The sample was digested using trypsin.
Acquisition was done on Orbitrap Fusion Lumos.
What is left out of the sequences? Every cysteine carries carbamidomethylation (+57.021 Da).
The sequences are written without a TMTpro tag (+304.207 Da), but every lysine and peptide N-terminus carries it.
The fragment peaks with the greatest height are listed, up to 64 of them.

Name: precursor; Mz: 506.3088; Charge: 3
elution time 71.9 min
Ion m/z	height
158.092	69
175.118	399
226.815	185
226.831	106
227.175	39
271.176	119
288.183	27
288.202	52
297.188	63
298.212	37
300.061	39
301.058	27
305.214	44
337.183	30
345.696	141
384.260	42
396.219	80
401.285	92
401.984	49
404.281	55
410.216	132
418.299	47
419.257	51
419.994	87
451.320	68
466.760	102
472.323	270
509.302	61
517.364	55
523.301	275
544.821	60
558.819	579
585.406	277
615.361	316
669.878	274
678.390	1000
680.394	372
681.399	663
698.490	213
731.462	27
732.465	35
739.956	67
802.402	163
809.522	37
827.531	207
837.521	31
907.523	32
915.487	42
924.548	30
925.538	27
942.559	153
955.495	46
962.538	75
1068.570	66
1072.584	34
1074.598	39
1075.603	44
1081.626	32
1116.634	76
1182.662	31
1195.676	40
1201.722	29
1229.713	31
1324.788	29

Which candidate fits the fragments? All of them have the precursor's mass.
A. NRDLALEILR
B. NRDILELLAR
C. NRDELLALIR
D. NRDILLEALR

NRDELLALIR (C). Totals of matched b and y ions: 12 for A, 8 for B, 18 for C and 9 for D.

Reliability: 0.99
Labelled peaks:
- b7²⁺, 558.819
- y1, 175.118
- b8²⁺, 615.361
- y5, 585.406
- b6²⁺, 523.301
- y4, 472.323
- y6, 698.490
- y7, 827.531
- b4-NH3, 802.402
- y8, 942.559
- b3²⁺, 345.696
- b4²⁺, 410.216
- y2-NH3, 271.176
- b5²⁺, 466.760
- y3, 401.285
- b7, 1116.634
- y1-NH3, 158.092
- y2, 288.202
- b1, 419.257
- intact tag, 305.214
- y3-NH3, 384.260
- b5-NH3, 915.487
- LL internal, 227.175
- LLA internal, 298.212
- y7-H2O, 809.522
- y9-NH3, 1081.626
- b8, 1229.713
- y8-H2O, 924.548
- b3-NH3²⁺, 337.183
- a8, 1201.722
- b9-H2O, 1324.788
- y8-NH3, 925.538
- b2²⁺, 288.183